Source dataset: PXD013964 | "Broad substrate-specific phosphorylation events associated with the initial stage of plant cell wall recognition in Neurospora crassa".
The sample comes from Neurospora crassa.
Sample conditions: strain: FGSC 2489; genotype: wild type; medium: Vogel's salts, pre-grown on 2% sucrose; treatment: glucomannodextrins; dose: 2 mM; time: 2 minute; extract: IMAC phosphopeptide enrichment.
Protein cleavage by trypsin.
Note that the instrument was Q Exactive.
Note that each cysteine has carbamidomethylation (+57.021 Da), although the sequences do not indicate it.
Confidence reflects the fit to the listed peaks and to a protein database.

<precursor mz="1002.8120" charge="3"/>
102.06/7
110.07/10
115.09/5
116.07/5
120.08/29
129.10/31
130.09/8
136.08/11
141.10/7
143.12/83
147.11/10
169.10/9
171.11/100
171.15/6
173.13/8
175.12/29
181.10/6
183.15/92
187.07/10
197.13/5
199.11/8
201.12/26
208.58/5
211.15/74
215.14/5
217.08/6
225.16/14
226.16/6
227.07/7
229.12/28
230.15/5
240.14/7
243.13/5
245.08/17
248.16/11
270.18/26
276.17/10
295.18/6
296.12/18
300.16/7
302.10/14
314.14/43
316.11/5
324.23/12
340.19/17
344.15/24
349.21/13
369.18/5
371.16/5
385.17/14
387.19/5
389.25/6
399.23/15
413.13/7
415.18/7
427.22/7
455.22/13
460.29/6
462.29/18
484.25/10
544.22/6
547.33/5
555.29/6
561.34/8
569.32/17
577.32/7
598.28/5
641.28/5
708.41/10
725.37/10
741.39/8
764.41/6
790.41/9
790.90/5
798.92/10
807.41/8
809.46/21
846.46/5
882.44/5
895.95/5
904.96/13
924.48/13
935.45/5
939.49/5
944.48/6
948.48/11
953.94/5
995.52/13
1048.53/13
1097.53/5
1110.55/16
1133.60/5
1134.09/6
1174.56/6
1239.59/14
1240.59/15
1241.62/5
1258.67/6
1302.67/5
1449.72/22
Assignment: AVVEDEGISLSPDS[+79.9663]PKKTEHTEDLTTK
Assignment confidence: near certain
Other contenders: none
Modified residues: phosphorylation on S14
Precursor mass error: +0.8 ppm
Explained intensity: 36%
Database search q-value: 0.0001
Observed mass: 3005.414 Da
Annotation:
y1: 147.11
y2: 248.16
y3: 349.21
y4: 462.29
y5: 577.32
y7: 807.41
y8: 944.48
y10: 1174.56
y11: 1302.67
y13²⁺: 764.41
y16²⁺: 953.94
y19²⁺: 1097.53
b2: 171.11
b3: 270.18
b4: 399.23
y1-H2O: 129.10
y1-NH3: 130.09
y2-H2O: 230.15
y2-NH3²⁺: 116.07
y14-H3PO4²⁺: 798.92
y16-H3PO4²⁺: 904.96
y17-H3PO4²⁺: 948.48
y19-H3PO4²⁺: 1048.53
a2: 143.12
internal EGI: 300.16
internal DEG: 302.10
internal VED: 344.15
internal EGIS: 387.19
internal DEGI: 415.18
Imm-E: 102.06
Imm-H: 110.07